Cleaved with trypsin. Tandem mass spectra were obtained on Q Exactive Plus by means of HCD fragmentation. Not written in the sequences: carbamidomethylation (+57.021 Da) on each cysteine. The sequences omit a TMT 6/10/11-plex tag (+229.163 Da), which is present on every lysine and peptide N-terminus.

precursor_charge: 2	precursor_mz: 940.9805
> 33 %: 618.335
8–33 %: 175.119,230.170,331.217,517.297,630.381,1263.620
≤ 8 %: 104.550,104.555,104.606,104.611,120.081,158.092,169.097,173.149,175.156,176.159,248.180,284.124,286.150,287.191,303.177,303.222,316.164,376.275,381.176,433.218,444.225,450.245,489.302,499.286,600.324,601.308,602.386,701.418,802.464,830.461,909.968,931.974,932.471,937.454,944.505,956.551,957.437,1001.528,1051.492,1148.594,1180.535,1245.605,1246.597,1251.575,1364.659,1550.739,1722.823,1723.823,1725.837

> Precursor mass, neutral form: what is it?
Using (m/z − 1.00728) × 2, the mass is 1879.946 Da.

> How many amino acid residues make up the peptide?
Residue count: 15.

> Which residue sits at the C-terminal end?
R, arginine.

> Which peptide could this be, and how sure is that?
TWLAENGFDPAFGAR
How sure: secure

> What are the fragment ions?
y1 = 175.119, y3 = 303.177, y4 = 450.245, y6 = 618.335, y9 = 937.454, y10 = 1051.492, y11 = 1180.535, y12 = 1251.575, y13 = 1364.659, y14 = 1550.739, b1 = 331.217, b2 = 517.297, b3 = 630.381, b4 = 701.418, b5 = 830.461, b6 = 944.505, b7 = 1001.528, b8 = 1148.594, b9 = 1263.620, y1-NH3 = 158.092, y3-NH3 = 286.150, y4-NH3 = 433.218, y6-NH3 = 601.308, b2-H2O = 499.286, b9-H2O = 1245.605, b9-NH3 = 1246.597, a1 = 303.222, a2 = 489.302, a3 = 602.386, a5 = 802.464, p-H2O²⁺ = 931.974, p-NH3²⁺ = 932.471, int PA = 169.097, int DPA = 284.124, int PAF = 316.164, int PAFGA = 444.225, imm(F) = 120.081, tag ion = 230.170

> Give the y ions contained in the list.
y1, y3, y4, y6, y9, y10, y11, y12, y13 and y14.

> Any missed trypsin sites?
No missed sites.

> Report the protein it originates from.
ATP-dependent Clp protease ATP-binding subunit ClpA (clpA, A0A6P1ZJ79), residues 690 to 704.